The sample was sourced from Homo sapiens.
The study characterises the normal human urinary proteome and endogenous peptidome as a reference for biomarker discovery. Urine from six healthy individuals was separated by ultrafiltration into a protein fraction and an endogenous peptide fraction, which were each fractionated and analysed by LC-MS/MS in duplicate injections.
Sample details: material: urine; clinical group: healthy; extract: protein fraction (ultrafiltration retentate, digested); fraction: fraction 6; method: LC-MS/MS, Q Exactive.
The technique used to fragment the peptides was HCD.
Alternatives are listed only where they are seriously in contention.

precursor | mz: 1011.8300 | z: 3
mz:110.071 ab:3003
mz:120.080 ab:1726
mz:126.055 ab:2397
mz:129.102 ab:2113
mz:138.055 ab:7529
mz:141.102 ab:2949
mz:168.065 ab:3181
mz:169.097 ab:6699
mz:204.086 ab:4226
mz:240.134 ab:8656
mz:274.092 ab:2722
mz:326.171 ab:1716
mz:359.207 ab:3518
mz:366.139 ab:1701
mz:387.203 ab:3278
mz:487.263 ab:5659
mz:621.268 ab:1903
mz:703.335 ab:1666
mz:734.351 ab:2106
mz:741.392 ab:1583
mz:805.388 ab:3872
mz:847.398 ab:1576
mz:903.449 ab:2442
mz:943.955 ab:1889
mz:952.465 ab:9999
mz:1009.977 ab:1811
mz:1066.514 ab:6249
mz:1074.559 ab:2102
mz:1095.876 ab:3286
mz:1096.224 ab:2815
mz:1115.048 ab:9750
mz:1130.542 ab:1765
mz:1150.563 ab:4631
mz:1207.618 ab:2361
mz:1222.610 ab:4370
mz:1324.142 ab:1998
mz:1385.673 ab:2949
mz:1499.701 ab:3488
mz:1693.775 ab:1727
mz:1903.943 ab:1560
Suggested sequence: PAAFSM(ox)LAPLDPLGHNYGVYTVTDQSPR
Assignment confidence: 99%
Formula: C136H205N35O42S; Calculated mass: 3032.4702 Da; Error: -0.7 ppm; Source protein: Cartilage intermediate layer protein 2 (CILP2, Q8IUL8); Neutral mass: 3032.468 Da; Residues the ladder does not order: P1-A2, S5-M6, P9-L10, P12-L13, G14-H15, G18-V19, T21-V22, T23-D24, S26-R28
Ion assignments: [(359.207, "y3"), (487.263, "y4"), (703.335, "y6"), (903.449, "y8"), (1066.514, "y9"), (1222.610, "y11"), (1385.673, "y12"), (1499.701, "y13"), (1693.775, "y15"), (847.398, "y15++"), (1903.943, "y17"), (952.465, "y17++"), (1009.977, "y18++"), (1115.048, "y20++"), (1150.563, "y21++"), (1324.142, "y24++"), (169.097, "b2"), (240.134, "b3"), (387.203, "b4"), (621.268, "b6"), (734.351, "b7"), (805.388, "b8"), (1130.542, "b11"), (943.955, "y17-NH3++"), (741.392, "b8-CH4SO"), (141.102, "a2"), (326.171, "internal PLD"), (110.071, "H immonium"), (120.080, "F immonium")]